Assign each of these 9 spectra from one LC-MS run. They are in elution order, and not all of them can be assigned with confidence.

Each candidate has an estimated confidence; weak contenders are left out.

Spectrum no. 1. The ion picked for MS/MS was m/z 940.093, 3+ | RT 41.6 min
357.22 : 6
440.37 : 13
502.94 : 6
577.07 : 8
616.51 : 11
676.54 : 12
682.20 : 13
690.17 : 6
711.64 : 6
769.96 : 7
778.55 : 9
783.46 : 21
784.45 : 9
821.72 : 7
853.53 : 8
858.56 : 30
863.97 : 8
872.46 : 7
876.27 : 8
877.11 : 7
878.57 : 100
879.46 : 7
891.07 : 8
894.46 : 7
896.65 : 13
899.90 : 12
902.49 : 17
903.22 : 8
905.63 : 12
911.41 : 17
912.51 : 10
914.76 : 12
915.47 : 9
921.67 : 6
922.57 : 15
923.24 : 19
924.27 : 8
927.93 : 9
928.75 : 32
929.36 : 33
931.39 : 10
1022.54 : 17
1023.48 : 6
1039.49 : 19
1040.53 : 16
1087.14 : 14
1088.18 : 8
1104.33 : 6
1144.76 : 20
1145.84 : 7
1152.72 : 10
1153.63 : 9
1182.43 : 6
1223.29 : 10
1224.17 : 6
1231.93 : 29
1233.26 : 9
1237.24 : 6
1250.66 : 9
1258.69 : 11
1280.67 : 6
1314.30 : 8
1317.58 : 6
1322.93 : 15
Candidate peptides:
1. NNQC[Propionamide]DESKNEYAAQLQQTNQHQR (prob. 90%)
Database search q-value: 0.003 | Observed mass: 2817.257 Da
Peaks accounted for:
357.22 → b3
440.37 → y3
577.07 → y9^2+
676.54 → y11^2+
682.20 → y5 or y17^3+
769.96 → b13^2+
783.46 → y6
784.45 → y6 isotope
894.46 → y7-NH3
911.41 → y7
912.51 → y7 isotope
914.76 → y15^2+
1022.54 → y17^2+ or y8-NH3
1039.49 → y8
1040.53 → y8 isotope
1087.14 → y18^2+
1104.33 → b9
1144.76 → y19^2+
1152.72 → y9
1153.63 → y9 isotope
1231.93 → y20^2+
1258.69 → b21^2+
1280.67 → y10
1322.93 → b22^2+

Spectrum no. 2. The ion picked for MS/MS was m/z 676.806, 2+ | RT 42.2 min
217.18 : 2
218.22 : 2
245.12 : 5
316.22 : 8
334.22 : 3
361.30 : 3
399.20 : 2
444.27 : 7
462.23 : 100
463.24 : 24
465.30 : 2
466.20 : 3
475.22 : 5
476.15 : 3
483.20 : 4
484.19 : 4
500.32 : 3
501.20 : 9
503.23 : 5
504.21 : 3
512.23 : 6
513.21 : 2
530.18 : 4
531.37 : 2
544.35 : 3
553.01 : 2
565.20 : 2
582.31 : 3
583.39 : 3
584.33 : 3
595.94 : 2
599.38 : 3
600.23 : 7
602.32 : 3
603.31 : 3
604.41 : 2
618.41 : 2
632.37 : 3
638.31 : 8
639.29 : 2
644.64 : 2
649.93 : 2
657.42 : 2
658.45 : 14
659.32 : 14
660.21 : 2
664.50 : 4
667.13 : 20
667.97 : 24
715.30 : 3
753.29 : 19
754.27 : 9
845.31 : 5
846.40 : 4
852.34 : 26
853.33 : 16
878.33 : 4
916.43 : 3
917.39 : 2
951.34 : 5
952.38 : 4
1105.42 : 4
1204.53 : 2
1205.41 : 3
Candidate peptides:
1. GSQ[Deamidated]QVVDYNGER (prob. 60%)
2. GSQQ[Deamidated]VVDYNGER (prob. 35%)
Observed mass: 1351.597 Da
Peaks accounted for (best match):
361.30 → y3
475.22 → y4
483.20 → b5-H2O
484.19 → b5-NH3
501.20 → b5
582.31 → b6-H2O
600.23 → b6
638.31 → y5
639.29 → y5 isotope
667.97 → p-H2O^2+
715.30 → b7
753.29 → y6
754.27 → y6 isotope
852.34 → y7
853.33 → y7 isotope
878.33 → b8
951.34 → y8

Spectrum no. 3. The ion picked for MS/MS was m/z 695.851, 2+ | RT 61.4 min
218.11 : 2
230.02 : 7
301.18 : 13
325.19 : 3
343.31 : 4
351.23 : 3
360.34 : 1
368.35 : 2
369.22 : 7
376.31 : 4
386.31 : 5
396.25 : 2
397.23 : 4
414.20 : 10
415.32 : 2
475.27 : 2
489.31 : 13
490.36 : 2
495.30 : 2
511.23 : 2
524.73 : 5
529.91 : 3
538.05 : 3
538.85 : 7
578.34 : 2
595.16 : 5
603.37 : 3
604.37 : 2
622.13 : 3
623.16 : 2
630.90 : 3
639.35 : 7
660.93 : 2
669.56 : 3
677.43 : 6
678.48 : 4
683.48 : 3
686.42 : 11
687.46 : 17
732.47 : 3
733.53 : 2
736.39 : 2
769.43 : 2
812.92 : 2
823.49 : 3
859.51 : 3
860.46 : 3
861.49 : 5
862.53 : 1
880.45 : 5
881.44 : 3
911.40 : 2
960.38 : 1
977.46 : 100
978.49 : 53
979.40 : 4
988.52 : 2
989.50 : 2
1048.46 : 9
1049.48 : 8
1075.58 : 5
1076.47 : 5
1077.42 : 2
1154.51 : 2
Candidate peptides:
1. LN[Deamidated]NAPGSNFVSAAK (prob. 75%)
2. LNN[Deamidated]APGSNFVSAAK (prob. 25%)
Observed mass: 1389.687 Da
Peaks accounted for (best match):
218.11 → y2
325.19 → b3-H2O
343.31 → b3
376.31 → y4
386.31 → a4
396.25 → b4-H2O
397.23 → b4-NH3
414.20 → b4
415.32 → b4 isotope
475.27 → y5
489.31 → y10^2+
511.23 → b5
524.73 → y11^2+
639.35 → y13^2+
736.39 → y7
823.49 → y8
880.45 → y9
881.44 → y9 isotope
977.46 → y10
978.49 → y10 isotope
1048.46 → y11

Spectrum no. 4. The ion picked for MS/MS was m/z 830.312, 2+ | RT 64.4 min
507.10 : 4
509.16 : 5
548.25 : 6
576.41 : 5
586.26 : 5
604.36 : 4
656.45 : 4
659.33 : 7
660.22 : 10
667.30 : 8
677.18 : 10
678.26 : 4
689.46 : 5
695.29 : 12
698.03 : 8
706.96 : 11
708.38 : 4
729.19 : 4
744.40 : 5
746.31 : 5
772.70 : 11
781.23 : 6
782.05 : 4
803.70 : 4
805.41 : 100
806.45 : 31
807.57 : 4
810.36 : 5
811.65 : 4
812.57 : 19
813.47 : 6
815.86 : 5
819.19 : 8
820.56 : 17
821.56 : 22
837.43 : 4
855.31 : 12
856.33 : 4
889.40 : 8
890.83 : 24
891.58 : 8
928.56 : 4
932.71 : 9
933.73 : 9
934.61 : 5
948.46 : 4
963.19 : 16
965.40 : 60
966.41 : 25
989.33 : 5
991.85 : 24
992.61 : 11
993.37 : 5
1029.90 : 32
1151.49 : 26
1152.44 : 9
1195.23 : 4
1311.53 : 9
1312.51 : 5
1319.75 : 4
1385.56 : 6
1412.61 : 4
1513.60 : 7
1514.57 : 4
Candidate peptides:
1. C[Propionamide]SSC[Carbamidomethyl]WC[Carbamidomethyl]PC[Carbamidomethyl]C[Carbamidomethyl]LQK (prob. 70%)
Observed mass: 1658.609 Da
Peaks accounted for:
509.16 → b4
548.25 → y4
576.41 → y8^2+
656.45 → y9^2+
667.30 → a5
677.18 → b5-H2O
695.29 → b5
708.38 → y5
805.41 → y6
806.45 → y6 isotope
821.56 → p-H2O^2+
855.31 → b6
856.33 → b6 isotope
948.46 → y7-NH3
965.40 → y7
966.41 → y7 isotope
1151.49 → y8
1152.44 → y8 isotope
1311.53 → y9
1312.51 → y9 isotope
1385.56 → b10
1513.60 → b11
1514.57 → b11 isotope

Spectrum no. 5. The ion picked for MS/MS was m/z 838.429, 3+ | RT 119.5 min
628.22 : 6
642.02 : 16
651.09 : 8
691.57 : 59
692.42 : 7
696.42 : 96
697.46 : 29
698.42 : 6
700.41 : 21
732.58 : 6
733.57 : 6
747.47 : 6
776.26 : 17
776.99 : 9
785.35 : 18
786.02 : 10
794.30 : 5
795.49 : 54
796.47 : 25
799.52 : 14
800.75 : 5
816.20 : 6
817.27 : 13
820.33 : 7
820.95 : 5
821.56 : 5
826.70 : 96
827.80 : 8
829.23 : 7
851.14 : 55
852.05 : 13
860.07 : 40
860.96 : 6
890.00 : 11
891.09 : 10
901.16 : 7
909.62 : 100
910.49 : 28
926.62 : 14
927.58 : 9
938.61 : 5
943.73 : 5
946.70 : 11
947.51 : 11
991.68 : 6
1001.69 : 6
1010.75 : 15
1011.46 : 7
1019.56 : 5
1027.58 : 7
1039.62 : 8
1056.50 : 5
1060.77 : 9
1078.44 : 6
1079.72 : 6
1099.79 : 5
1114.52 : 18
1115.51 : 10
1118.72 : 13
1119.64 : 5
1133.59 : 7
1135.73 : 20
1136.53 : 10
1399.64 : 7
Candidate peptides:
1. LTWGGVGNPSSE[Methyl]TVSTMVPLNGAPK (prob. 30%)
Observed mass: 2512.265 Da
Peaks accounted for:
642.02 → b13-H2O^2+
651.09 → b13^2+
691.57 → b14-H2O^2+
696.42 → y7
697.46 → y7 isotope
700.41 → b14^2+
785.35 → b8
795.49 → y8
796.47 → y8 isotope
851.14 → b17-H2O^2+
860.07 → b17^2+
909.62 → b18^2+
926.62 → y9
927.58 → y9 isotope
1027.58 → y10
1056.50 → b11
1114.52 → y11
1115.51 → y11 isotope
1135.73 → b23^2+
1399.64 → b14

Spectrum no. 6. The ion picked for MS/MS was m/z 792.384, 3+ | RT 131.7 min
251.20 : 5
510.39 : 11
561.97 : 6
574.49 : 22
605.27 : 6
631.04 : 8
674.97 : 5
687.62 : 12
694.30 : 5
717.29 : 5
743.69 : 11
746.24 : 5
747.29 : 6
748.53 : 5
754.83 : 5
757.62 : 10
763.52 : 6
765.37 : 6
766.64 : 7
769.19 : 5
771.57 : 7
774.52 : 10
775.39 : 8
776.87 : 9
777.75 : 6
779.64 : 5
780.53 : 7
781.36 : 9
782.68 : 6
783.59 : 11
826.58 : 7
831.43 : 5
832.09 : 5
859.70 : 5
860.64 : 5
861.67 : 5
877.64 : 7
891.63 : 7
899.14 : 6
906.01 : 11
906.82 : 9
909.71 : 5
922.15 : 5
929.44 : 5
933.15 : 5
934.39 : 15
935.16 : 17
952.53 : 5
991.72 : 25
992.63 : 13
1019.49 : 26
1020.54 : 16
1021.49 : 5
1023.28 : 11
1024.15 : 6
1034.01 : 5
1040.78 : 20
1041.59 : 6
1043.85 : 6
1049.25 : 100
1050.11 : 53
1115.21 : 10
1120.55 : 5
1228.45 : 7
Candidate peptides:
1. FMDNGGC[Carbamidomethyl]GYLLKPGFLLSDDR (prob. 90%)
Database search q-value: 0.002 | Observed mass: 2374.130 Da
Peaks accounted for:
251.20 → a2
510.39 → y9^2+
574.49 → y10^2+
631.04 → y11^2+
687.62 → y12^2+
743.69 → y20^3+
769.19 → y13^2+
906.01 → y16^2+
934.39 → y17^2+
991.72 → y18^2+
1019.49 → y9
1020.54 → y9 isotope
1049.25 → y19^2+
1228.45 → b11

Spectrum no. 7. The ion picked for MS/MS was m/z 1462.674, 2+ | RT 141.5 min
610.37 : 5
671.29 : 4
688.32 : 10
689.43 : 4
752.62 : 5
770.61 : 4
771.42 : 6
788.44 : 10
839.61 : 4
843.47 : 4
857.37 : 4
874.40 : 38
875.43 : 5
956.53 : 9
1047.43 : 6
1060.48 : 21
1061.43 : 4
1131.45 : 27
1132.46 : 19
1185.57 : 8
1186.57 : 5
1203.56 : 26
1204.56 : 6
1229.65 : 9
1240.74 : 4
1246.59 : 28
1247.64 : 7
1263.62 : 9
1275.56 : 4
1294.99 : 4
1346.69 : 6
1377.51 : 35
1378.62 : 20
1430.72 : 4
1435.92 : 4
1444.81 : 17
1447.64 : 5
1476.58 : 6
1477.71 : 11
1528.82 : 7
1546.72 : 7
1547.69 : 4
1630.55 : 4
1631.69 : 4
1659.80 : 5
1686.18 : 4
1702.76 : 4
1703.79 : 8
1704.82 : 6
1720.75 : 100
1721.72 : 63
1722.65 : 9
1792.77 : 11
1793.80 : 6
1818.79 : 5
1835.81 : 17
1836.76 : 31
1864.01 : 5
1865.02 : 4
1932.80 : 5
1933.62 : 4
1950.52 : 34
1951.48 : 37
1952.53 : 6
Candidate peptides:
1. GVSSIAC[Carbamidomethyl]ISVNDPFVMDAWGENQGANGK at M+1 (prob. 90%)
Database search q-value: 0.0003 | Observed mass: 2923.333 Da (M+1 peak)
Peaks accounted for:
671.29 → y7-NH3
688.32 → y7
689.43 → y7 isotope
788.44 → b8
874.40 → y9
875.43 → b9
956.53 → b10-H2O
1060.48 → y10
1061.43 → y10 isotope
1131.45 → y11
1132.46 → y11 isotope
1185.57 → b12-H2O
1203.56 → b12
1204.56 → b12 isotope
1240.74 → y23^2+
1246.59 → y12
1247.64 → y12 isotope
1377.51 → y13
1378.62 → y13 isotope
1430.72 → b14-NH3
1447.64 → b14
1476.58 → y14
1528.82 → b15-H2O
1546.72 → b15
1547.69 → b15 isotope
1659.80 → b16-H2O
1702.76 → y16-H2O
1703.79 → y16-NH3
1704.82 → y16-NH3 isotope
1720.75 → y16
1721.72 → y16 isotope
1792.77 → b17
1793.80 → b17 isotope
1818.79 → y17-NH3
1835.81 → y17
1932.80 → y18-NH3
1933.62 → y18-NH3 isotope

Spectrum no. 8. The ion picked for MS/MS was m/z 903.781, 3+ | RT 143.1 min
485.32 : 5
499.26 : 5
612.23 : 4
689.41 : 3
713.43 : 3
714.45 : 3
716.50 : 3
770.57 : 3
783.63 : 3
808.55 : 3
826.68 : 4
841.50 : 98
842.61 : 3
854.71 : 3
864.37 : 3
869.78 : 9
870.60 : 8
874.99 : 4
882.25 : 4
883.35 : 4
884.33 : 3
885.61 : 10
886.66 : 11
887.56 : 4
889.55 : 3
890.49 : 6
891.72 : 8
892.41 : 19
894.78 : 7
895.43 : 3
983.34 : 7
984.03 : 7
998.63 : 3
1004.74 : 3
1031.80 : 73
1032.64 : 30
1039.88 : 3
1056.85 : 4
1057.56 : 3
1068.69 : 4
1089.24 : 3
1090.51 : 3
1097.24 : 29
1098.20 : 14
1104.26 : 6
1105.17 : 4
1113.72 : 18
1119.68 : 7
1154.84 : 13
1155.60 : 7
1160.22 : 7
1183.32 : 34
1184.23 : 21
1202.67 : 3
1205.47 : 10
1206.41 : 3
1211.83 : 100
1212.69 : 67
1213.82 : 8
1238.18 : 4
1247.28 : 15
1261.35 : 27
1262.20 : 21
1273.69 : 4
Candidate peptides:
1. STVGGDMPLLSLGGYEKDAESVLN[Deamidated]GAK (prob. 90%)
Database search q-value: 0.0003 | Observed mass: 2708.321 Da
Peaks accounted for:
485.32 → y5-H2O
499.26 → b6-H2O
689.41 → y7
841.50 → y25^3+
869.78 → y17^2+
889.55 → y9
1031.80 → y20^2+
1097.24 → y21^2+
1104.26 → b22^2+
1154.84 → y22^2+
1183.32 → y23^2+
1211.83 → y24^2+
1261.35 → y25^2+

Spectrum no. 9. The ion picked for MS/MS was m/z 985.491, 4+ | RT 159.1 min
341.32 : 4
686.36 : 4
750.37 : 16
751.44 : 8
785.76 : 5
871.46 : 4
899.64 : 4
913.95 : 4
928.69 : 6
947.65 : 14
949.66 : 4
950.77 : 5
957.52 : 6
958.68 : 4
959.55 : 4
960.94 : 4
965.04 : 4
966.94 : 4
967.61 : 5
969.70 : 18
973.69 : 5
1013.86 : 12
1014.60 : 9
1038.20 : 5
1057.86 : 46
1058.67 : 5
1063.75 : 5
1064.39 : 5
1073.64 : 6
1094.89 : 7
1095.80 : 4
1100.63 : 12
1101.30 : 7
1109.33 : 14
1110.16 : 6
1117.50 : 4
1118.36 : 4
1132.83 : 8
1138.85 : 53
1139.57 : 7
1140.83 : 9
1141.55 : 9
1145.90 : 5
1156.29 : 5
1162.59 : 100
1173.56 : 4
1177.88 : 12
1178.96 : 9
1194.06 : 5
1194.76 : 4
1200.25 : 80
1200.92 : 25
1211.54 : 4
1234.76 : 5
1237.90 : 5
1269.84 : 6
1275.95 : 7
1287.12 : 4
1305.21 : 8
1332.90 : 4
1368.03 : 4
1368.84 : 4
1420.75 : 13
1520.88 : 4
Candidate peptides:
1. IGGILANEMTVDDAALHAAIIAINEAIDKEDPEETM[Oxidation]K at M+1 (prob. 80%)
Observed mass: 3937.935 Da (M+1 peak)
Peaks accounted for:
341.32 → b4
750.37 → y6
899.64 → b9
1013.86 → y28^3+
1038.20 → y18^2+
1057.86 → y29^3+
1073.64 → y19^2+
1109.33 → y20^2+
1138.85 → y31^3+
1162.59 → y32^3+
1177.88 → y21^2+
1194.76 → b24^2+
1200.25 → y33^3+
1305.21 → y24^2+

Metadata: This sample is of Magallana gigas origin. Sample conditions: material: gill mitochondria; extract: phosphoprotein-enriched mitochondrial proteins. Protein digestion was performed with trypsin. These are CID spectra. Fragment m/z values are accurate only to about 0.5.